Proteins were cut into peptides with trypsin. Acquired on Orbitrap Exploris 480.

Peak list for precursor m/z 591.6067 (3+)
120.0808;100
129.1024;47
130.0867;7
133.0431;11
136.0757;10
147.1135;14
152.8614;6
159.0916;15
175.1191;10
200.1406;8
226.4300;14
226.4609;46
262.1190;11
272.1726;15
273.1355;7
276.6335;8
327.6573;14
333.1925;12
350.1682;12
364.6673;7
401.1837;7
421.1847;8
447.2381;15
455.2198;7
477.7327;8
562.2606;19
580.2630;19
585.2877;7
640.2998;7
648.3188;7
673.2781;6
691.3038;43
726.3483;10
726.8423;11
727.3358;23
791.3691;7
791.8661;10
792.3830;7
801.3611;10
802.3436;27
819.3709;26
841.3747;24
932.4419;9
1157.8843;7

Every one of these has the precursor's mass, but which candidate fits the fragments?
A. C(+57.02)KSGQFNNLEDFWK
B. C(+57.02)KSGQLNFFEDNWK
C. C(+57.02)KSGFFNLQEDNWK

C, that is, C(+57.02)KSGFFNLQEDNWK.

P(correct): 0.99
Fragment ions: imm(F) 120.0808 | y(1)-H2O 129.1024 | y(1)-NH3 130.0867 | a(1) 133.0431 | y(1) 147.1135 | imm(W) 159.0916 | int(FN) 262.1190 | y(2) 333.1925 | y(6)-H2O^2 401.1837 | b(7)^2 421.1847 | y(3) 447.2381 | b(8)^2 477.7327 | y(4) 562.2606 | b(5) 580.2630 | y(5) 691.3038 | b(6) 727.3358 | y(6)-H2O 801.3611 | y(6)-NH3 802.3436 | y(6) 819.3709 | b(7) 841.3747 | y(7) 932.4419